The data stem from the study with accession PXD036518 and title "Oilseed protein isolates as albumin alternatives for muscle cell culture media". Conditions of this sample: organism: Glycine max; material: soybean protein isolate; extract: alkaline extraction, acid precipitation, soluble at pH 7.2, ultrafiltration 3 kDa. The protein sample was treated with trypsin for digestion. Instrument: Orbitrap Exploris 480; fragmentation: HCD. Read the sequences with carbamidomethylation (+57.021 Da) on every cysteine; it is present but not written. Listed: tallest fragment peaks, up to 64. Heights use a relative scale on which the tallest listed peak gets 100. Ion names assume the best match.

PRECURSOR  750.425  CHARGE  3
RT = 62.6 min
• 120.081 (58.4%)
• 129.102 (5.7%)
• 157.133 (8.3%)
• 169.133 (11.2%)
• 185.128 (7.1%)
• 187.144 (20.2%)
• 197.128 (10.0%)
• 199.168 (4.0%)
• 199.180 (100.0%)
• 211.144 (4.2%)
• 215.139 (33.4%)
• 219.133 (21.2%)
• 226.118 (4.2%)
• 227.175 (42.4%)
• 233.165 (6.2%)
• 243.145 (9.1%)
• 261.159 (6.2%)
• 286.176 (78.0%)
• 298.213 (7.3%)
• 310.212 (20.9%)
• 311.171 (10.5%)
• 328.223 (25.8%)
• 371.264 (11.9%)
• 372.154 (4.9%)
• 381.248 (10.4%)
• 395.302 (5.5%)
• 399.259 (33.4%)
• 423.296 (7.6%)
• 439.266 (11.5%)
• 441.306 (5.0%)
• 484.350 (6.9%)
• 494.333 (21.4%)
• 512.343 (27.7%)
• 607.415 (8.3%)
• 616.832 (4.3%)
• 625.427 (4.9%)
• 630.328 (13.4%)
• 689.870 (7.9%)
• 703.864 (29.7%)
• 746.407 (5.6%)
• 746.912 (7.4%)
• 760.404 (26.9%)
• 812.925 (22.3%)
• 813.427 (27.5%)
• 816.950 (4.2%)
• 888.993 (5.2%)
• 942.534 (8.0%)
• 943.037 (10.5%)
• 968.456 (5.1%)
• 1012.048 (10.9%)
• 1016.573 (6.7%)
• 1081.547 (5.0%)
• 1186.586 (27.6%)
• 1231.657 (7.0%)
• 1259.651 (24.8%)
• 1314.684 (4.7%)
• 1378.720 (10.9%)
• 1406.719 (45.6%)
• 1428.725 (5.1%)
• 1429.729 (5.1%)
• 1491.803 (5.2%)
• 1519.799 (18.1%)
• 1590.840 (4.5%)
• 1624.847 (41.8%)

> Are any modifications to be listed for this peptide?
The answer is no.

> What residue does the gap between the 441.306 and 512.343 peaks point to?
gap=71.037; residue=alanine (A); residue mass=71.037

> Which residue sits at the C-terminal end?
Serine, i.e. S.

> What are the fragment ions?
219.133 y2 +LS, 1186.586 y10, 1314.684 y11 +K, 1428.725 y12 +N, 1624.847 y14 +PV, 812.925 y14++, 1012.048 y18++, 227.175 b2 +LI, 328.223 b3 +T, 441.306 b4 +L, 512.343 b5 +A, 625.427 b6 +I, 942.534 b17++, 310.212 b3-H2O, 423.296 b4-H2O, 494.333 b5-H2O, 607.415 b6-H2O, 199.180 a2, 484.350 a5, 157.133 internal-LA-CO, 169.133 internal-PV-CO, 185.128 internal-LA, 187.144 internal-IT-CO, 197.128 internal-PV, 211.144 internal-IP, 215.139 internal-IT, 233.165 internal-FL-CO, 243.145 internal-NK, 261.159 internal-FL, 286.176 internal-TLA, 298.213 internal-LAI, 311.171 internal-PVN, 381.248 internal-AIPV, 399.259 internal-ITLA, 439.266 internal-PVNK, 120.081 imm F, 813.427 y14++ isotope, 943.037 b17++ isotope, 1429.729 y12 isotope

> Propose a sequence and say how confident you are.
LITLAIPVNKPGRFESFFLS
Assignment confidence: 0.99

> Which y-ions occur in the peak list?
y2, y10, y11, y12, y14 and y18.

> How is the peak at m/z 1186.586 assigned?
The peak at m/z 1186.586 is assigned to y10, which represents the last 10 residues (PGRFESFFLS), charge 1+.

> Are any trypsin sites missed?
1; cleavage was missed after R13.